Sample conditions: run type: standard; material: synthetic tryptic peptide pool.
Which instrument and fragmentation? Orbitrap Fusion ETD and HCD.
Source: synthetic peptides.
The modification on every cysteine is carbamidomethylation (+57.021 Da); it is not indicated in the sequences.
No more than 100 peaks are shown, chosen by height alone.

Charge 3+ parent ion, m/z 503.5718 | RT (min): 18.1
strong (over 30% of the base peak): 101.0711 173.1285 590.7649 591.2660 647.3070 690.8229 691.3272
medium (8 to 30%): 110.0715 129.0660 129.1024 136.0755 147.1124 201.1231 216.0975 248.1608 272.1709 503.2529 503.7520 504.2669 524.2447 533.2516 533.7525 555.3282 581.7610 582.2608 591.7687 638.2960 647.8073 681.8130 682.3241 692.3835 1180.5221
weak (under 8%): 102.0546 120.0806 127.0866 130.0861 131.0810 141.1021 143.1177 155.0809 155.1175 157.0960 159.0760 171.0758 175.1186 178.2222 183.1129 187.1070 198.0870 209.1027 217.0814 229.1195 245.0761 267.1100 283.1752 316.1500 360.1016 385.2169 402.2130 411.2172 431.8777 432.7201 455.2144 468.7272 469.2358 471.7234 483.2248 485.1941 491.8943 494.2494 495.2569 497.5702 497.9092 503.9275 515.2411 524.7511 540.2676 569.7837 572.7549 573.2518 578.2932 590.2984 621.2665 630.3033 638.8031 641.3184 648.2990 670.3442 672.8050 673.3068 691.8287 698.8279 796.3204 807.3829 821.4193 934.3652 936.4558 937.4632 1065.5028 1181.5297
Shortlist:
#1 SQLDEDEHGLHTK (prob. 99%)
Modifications: none; Chemical formula: C62H97N19O25; Calculated mass: 1507.6903 Da; Matched intensity: 58%; Backbone bonds with an ion: 10 of 12; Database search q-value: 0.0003; Precursor neutral mass: 1507.694 Da; Termini: one end was not made by the enzyme; Residues the ladder does not order: S1-Q2, G9-L10
Peak annotations: 101.0711 [Imm-Q], 102.0546 [Imm-E], 110.0715 [Imm-H], 129.1024 [y1-H2O], 130.0861 [y1-NH3], 147.1124 [y1], 198.0870 [b2-H2O], 201.1231 [int(LD-CO)], 216.0975 [b2], 217.0814 [int(DE-CO)], 229.1195 [int(LD)], 245.0761 [int(DE)], 248.1608 [y2], 267.1100 [int(EH)], 360.1016 [int(DED)], 385.2169 [y3], 402.2130 [y7-H2O++], 411.2172 [y7++], 431.8777 [y11+++], 468.7272 [y8++], 469.2358 [y8++ M+1], 497.5702 [p-H2O+++], 497.9092 [p-H2O+++ M+1], 524.2447 [y9-H2O++], 524.7511 [y9-H2O++ M+1], 533.2516 [y9++], 533.7525 [y9++ M+1], 555.3282 [y5], 581.7610 [y10-H2O++], 582.2608 [y10-H2O++ M+1], 590.7649 [y10++], 591.2660 [y10++ M+1], 591.7687 [y10++ M+2], 638.2960 [y11-H2O++], 638.8031 [y11-H2O++ M+1], 647.3070 [y11++], 647.8073 [y11++ M+1], 648.2990 [y11++ M+2], 692.3835 [y6], 821.4193 [y7], 936.4558 [y8], 937.4632 [y8 M+1], 1065.5028 [y9], 1180.5221 [y10], 1181.5297 [y10 M+1]